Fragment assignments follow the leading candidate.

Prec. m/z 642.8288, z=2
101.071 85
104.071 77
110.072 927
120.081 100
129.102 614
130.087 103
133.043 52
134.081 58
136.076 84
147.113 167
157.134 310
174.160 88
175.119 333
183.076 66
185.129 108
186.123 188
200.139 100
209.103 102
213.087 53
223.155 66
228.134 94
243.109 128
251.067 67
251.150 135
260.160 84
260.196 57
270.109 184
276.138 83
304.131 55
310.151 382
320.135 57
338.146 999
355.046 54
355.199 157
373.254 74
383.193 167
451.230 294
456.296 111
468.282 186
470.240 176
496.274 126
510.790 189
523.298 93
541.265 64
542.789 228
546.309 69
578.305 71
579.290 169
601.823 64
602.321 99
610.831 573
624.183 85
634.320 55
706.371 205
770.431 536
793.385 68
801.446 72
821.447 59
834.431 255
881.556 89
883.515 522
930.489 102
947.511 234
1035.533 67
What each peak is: 175.12 -> y1+ | 373.25 -> y3+ | 706.37 -> y5+ | 834.43 -> y6+ | 947.51 -> y7+ | 542.79 -> y8++ | 578.31 -> y9++ | 338.15 -> b3+ | 451.23 -> b4+ | 579.29 -> b5+ | 383.19 -> b6++ | 456.30 -> y4-CH4SO+ | 770.43 -> y6-CH4SO+ | 883.52 -> y7-CH4SO+ | 930.49 -> y7-NH3+ | 510.79 -> y8-CH4SO++ | 546.31 -> y9-CH4SO++ | 183.08 -> b2-H2O+ | 320.14 -> b3-H2O+ | 310.15 -> a3+ | 610.83 -> precursor-CH4SO++ | 634.32 -> precursor-NH3++ | 209.10 -> AH internal | 223.16 -> HL-CO internal | 251.15 -> HL internal | 101.07 -> imm Q | 110.07 -> imm H
Interpretation: (ac)-SAHLQWM(ox)VVR 99%
Modifications: acetylation on the N-terminus and oxidation on M7
Chemical formula: C57H89N17O15S
Calculated monoisotopic mass: 1283.6445 Da
Intensity explained: 62%
Bonds covered: 8 of 9
Neutral mass: 1283.643 Da

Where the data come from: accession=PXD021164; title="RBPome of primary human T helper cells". Origin (species): Homo sapiens. Sample conditions: material: CD4+ T helper cells (TH0 culture); treatment: UV crosslinking; extract: oligo-dT RNA interactome capture eluate, RNase treated. Peptides were generated by digestion with trypsin. Fragment spectra were generated by HCD and measured on Q Exactive HF.